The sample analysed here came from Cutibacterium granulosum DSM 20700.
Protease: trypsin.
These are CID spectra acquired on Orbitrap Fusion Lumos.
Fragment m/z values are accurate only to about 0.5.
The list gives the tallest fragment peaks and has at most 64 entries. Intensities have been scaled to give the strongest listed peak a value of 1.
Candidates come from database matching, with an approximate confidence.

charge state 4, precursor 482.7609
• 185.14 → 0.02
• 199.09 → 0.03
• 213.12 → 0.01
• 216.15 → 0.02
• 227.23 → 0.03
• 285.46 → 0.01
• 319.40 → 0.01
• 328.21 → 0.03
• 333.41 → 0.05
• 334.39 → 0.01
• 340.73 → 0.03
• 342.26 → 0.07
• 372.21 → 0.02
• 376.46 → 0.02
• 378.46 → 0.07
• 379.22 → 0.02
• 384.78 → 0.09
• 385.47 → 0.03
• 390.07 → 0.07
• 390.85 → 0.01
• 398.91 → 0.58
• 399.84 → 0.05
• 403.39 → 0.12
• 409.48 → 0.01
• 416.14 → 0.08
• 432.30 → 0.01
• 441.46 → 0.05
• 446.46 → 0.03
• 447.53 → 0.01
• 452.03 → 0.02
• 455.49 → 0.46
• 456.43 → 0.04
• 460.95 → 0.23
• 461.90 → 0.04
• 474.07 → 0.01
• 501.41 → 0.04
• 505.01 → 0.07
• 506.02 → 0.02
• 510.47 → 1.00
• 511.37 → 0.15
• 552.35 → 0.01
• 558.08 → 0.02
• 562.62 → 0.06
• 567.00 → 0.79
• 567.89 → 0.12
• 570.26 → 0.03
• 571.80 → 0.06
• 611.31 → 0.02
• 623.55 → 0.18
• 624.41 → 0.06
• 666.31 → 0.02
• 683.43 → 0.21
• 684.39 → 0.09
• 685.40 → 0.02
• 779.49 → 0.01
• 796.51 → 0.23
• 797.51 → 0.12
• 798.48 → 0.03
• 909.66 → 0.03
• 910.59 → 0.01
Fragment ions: 611.31 y5, 403.39 y7^2+, 460.95 y8^2+, 510.47 y9^2+, 567.00 y10^2+, 623.55 y11^2+, 416.14 y11^3+, 216.15 b2, 372.21 b3, 570.26 b5, 683.43 b6, 342.26 b6^2+, 796.51 b7, 398.91 b7^2+, 909.66 b8, 455.49 b8^2+, 505.01 b9^2+, 562.62 b10^2+, 199.09 b2-17, 684.39 b6 13C, 797.51 b7 13C, 910.59 b8 13C
Peptide candidates:
  SQRPTLLIVDGHSMAFR (confidence 99%)
Calculated monoisotopic mass: 1927.0098 Da; Explained intensity: 76%; Backbone bonds with an ion: 9 of 16; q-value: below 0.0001